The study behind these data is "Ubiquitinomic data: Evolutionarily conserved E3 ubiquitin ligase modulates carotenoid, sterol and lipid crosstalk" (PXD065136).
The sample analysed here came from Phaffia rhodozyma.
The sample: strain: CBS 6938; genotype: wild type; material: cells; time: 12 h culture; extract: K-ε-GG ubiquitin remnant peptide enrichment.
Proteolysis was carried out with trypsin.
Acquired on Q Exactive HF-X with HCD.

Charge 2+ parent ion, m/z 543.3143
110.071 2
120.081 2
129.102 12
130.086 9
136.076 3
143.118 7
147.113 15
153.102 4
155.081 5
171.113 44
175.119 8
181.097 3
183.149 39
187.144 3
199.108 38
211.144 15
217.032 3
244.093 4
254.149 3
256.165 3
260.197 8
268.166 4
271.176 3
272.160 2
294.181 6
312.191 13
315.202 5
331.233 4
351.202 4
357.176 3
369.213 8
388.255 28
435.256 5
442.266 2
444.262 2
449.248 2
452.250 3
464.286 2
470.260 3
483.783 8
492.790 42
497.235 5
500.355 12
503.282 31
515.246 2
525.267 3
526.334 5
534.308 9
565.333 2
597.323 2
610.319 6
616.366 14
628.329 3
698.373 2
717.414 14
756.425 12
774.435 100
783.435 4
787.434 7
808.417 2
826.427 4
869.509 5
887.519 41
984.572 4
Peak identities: 147.113 y1, 260.197 y2, 331.233 y3, 388.255 y4, 503.282 y5, 616.366 y6, 717.414 y7, 774.435 y8, 887.519 y9, 444.262 y9²⁺, 984.572 y10, 492.790 y10²⁺, 199.108 b2, 312.191 b3, 369.213 b4, 470.260 b5, 698.373 b7, 826.427 b9, 129.102 y1-H2O, 130.086 y1-NH3, 756.425 y8-H2O, 869.509 y9-H2O, 435.256 y9-H2O²⁺, 483.783 y10-H2O²⁺, 181.097 b2-H2O, 294.181 b3-H2O, 351.202 b4-H2O, 452.250 b5-H2O, 565.333 b6-H2O, 808.417 b9-H2O, 171.113 a2, 442.266 a5, 534.308 prec-H2O²⁺, 183.149 int. PI-CO, 211.144 int. PI, 244.093 int. N[+0.9840]GA, 254.149 int. IGT-H2O, 268.166 int. PIG, 272.160 int. IGT, 357.176 int. LN[+0.9840]GA, 597.323 int. PIGTLN[+0.9840]
Likeliest peptide: TPIGTLN[+0.9840]GALK
Match confidence: very strong
Also possible: none close
Mods: deamidation on N7 | Share of listed intensity explained: 85% | Cleavages seen: 10 of 10 | Residues whose order the peaks leave open: none